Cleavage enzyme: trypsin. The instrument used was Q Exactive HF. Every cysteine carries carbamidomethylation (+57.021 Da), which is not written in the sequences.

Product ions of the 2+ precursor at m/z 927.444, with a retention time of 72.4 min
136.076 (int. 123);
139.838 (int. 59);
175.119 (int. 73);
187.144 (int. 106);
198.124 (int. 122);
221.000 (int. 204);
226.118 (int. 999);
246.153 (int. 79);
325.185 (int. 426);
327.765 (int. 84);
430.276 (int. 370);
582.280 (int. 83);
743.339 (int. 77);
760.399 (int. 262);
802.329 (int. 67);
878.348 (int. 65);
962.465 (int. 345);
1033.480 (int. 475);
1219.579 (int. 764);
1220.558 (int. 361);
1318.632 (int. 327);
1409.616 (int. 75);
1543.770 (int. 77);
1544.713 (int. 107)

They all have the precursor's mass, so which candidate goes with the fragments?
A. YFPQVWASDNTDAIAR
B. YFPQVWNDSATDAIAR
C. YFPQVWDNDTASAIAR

Answer: A
Totals of matched b and y ions: 9 for A, 7 for B and 7 for C.

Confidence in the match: firm
Marked peaks: imm. Y = 136.08, y1 = 175.12, internal PQ-28 = 198.12, internal PQ = 226.12, y2 = 246.15, internal PQV = 325.19, y4 = 430.28, y7 = 760.40, y9 = 962.47, y10 = 1033.48, y11 = 1219.58, y12 = 1318.63, y14 = 1543.77